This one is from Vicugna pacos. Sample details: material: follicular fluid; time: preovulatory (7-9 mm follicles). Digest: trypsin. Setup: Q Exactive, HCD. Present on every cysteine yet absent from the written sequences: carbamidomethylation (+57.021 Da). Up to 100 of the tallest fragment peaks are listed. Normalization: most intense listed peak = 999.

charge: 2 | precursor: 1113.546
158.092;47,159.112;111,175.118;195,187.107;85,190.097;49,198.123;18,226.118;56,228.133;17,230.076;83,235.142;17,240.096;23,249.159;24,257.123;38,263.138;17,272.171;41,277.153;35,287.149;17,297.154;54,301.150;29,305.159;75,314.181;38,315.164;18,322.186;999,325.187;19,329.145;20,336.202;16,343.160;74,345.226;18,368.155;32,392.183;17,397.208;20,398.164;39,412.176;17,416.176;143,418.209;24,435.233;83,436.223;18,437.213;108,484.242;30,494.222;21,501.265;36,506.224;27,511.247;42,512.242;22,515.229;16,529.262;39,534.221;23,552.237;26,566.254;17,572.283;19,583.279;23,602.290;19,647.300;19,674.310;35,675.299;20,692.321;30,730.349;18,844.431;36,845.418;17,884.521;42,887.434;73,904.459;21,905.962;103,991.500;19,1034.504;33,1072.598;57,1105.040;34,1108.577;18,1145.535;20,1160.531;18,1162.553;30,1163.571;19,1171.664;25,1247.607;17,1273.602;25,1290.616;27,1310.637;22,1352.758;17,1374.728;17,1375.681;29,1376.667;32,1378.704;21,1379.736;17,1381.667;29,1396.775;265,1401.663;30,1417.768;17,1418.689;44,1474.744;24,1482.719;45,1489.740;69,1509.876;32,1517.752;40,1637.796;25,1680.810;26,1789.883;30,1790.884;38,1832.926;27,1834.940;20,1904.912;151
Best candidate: SVNDLYVQQQFPVRDDFR (99%)
Modified residues: none
Molecular formula: C99H148N28O31
Calculated monoisotopic mass: 2225.0865 Da
Share of listed intensity explained: 63%
Source protein: Heparin cofactor 2 (SERPIND1, A0A6J0B1D2)
Protein's organism: Vicugna pacos
Neutral mass: 2225.077 Da
Order not shown by the fragments: S1-V2, V7-F11, P12-R14
Peak annotations: 158.092 y1-NH3 | 159.112 a2 | 175.118 y1 | 187.107 b2 | 228.133 internal-VQ | 230.076 internal-ND | 235.142 internal-YV-CO | 249.159 internal-LY-CO | 257.123 internal-QQ | 263.138 internal-YV | 277.153 internal-LY | 301.150 b3 | 305.159 y2-NH3 | 322.186 y2 | 329.145 internal-VND | 343.160 internal-NDL | 392.183 internal-DLY | 398.164 b4-H2O | 416.176 b4 | 437.213 y3 | 501.265 a5 | 506.224 internal-NDLY | 511.247 b5-H2O | 529.262 b5 | 552.237 y4 | 583.279 internal-PVRDD | 674.310 b6-H2O | 675.299 b6-NH3 | 692.321 b6 | 730.349 internal-PVRDDF | 887.434 y7-NH3 | 904.459 y7 | 905.962 y14 2+ | 1034.504 y8-NH3 | 1105.040 p-NH3 2+ | 1162.553 y9-NH3 | 1290.616 y10-NH3 | 1401.663 b12-H2O | 1517.752 y12-NH3 | 1680.810 y13-NH3 | 1789.883 b15 | 1790.884 b15 M+1 | 1904.912 b16